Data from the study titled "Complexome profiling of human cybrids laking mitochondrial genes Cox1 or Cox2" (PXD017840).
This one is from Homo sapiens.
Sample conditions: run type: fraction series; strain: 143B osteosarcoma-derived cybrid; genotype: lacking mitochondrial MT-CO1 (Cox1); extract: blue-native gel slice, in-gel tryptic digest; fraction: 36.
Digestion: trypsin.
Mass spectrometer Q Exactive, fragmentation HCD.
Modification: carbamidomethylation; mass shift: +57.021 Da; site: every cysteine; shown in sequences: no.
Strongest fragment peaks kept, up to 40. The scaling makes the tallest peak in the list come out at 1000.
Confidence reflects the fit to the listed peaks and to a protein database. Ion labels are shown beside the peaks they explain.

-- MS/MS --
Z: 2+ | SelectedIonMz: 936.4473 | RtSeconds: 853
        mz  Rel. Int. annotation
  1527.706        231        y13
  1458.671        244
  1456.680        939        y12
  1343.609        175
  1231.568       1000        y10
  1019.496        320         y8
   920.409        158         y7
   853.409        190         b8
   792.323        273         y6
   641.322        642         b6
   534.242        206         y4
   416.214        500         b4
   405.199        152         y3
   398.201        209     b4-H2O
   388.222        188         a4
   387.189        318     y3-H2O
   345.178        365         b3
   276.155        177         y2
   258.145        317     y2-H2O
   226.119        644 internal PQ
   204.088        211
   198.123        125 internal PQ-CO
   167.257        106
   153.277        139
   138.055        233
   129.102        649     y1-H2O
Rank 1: KTDAPQPDVKEEEEEK
Confidence: almost certain
Other possibilities: nothing close
Matched intensity: 87% | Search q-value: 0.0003 | Source protein: Calnexin (CANX, P27824) | Protein's organism: Homo sapiens | Order taken from the database: K1-D3, P5-Q6, P7-D8, E15-K16